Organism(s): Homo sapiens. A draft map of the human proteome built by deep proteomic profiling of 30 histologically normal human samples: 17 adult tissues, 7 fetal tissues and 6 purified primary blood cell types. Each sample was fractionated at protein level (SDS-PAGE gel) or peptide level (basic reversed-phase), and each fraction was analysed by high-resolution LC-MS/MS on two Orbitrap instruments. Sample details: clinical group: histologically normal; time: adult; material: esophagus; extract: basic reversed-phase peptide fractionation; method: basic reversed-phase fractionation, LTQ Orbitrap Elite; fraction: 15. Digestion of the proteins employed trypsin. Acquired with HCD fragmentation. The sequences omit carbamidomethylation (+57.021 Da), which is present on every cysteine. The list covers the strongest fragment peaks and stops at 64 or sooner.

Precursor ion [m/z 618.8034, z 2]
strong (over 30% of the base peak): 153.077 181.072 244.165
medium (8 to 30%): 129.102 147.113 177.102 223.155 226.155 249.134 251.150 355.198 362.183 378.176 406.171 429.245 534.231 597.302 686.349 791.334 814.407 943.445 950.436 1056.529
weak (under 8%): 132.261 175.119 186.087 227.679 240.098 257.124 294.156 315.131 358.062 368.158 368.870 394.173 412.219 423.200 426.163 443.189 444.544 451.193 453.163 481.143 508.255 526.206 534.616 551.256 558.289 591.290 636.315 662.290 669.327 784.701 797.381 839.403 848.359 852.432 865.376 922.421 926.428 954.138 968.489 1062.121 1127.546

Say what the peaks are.
147.113 y1; 244.165 y2; 429.245 y4; 558.289 y5; 686.349 y6; 814.407 y7; 943.445 y8; 1056.529 y9; 181.072 b1; 294.156 b2; 423.200 b3; 551.256 b4; 865.376 b7; 129.102 y1-H2O; 226.155 y2-H2O; 355.198 y3-NH3; 412.219 y4-NH3; 669.327 y6-NH3; 797.381 y7-NH3; 926.428 y8-NH3; 534.231 b4-NH3; 662.290 b5-NH3; 791.334 b6-NH3; 848.359 b7-NH3; 153.077 a1; 186.087 internal GQ; 257.124 internal QQ; 315.131 internal QEG; 443.189 internal QQEG

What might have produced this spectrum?
[Carbamyl]-HLEQQEGQPK, 0.99

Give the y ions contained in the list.
y1, y2, y4, y5, y6, y7, y8 and y9.

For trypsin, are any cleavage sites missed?
None present.

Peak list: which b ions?
b1, b2, b3, b4 and b7.